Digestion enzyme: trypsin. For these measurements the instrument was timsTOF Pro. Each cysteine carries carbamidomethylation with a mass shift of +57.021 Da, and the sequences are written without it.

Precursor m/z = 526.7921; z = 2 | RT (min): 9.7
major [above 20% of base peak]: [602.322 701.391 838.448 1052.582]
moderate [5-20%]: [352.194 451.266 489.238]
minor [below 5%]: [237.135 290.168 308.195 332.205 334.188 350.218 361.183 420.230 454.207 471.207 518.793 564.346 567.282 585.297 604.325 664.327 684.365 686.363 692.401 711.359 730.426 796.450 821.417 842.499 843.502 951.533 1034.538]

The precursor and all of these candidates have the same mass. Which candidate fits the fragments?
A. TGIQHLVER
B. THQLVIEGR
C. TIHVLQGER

TIHVLQGER, candidate C.

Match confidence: near certain
Marked peaks:
* 361.183 = y3+ +GER
* 489.238 = y4+ +Q
* 602.322 = y5+ +L
* 701.391 = y6+ +V
* 838.448 = y7+ +H
* 951.533 = y8+ +I
* 352.194 = b3+ +TIH
* 451.266 = b4+ +V
* 564.346 = b5+ +L
* 692.401 = b6+ +Q
* 585.297 = y5-NH3+
* 684.365 = y6-NH3+
* 821.417 = y7-NH3+
* 334.188 = b3-H2O+
* 1052.582 = precursor+
* 237.135 = int(HV)
* 350.218 = int(IHV)